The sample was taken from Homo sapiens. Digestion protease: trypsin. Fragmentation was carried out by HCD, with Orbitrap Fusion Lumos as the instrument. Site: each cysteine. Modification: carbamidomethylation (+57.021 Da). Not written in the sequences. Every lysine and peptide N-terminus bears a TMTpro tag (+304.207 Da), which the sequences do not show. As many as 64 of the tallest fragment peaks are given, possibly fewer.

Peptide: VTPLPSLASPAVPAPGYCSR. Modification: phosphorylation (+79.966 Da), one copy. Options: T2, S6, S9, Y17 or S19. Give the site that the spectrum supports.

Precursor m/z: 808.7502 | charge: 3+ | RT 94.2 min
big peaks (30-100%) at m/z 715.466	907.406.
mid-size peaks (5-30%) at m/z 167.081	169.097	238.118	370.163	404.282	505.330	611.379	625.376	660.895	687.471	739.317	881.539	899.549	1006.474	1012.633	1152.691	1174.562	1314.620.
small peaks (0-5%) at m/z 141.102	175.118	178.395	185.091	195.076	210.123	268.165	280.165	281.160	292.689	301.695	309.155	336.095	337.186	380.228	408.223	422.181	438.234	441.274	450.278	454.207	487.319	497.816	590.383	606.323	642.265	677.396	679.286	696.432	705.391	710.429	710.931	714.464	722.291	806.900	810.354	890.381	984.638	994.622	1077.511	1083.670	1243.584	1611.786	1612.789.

Putting the modification on S9 matches b6 at 899.549, b7 at 1012.633 and b8 at 1083.670; putting it on S6 does not. Fits S9, not T2: b2 at 505.330, b4 at 715.466 and b7 at 1012.633. S9 accounts for y6 at 739.317, y8 at 907.406 and y9 at 1006.474, which Y17 cannot do. Site: S9. Peptide: VTPLPSLAS[+79.9663]PAVPAPGYCSR.

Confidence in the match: near certain, 99%
Explained peaks: 175.12: y1, 422.18: y3, 642.27: y5, 739.32: y6, 370.16: y6^2, 810.35: y7, 907.41: y8, 454.21: y8^2, 1006.47: y9, 1077.51: y10, 1174.56: y11, 404.28: b1, 505.33: b2, 715.47: b4, 899.55: b6, 1012.63: b7, 1083.67: b8, 722.29: y6-NH3, 890.38: y8-NH3, 1243.58: y12-H3PO4, 1314.62: y13-H3PO4, 1611.79: y16-H3PO4, 487.32: b2-H2O, 881.54: b6-H2O, 994.62: b7-H2O, 1152.69: b9-H3PO4, 687.47: a4, 984.64: a7, 141.10: PA-CO internal, 167.08: PS-H2O internal, 169.10: PA internal, 185.09: PS internal, 268.17: PAV internal, 336.10: AS[+79.9663]P internal, 1612.79: y16-H3PO4 M+1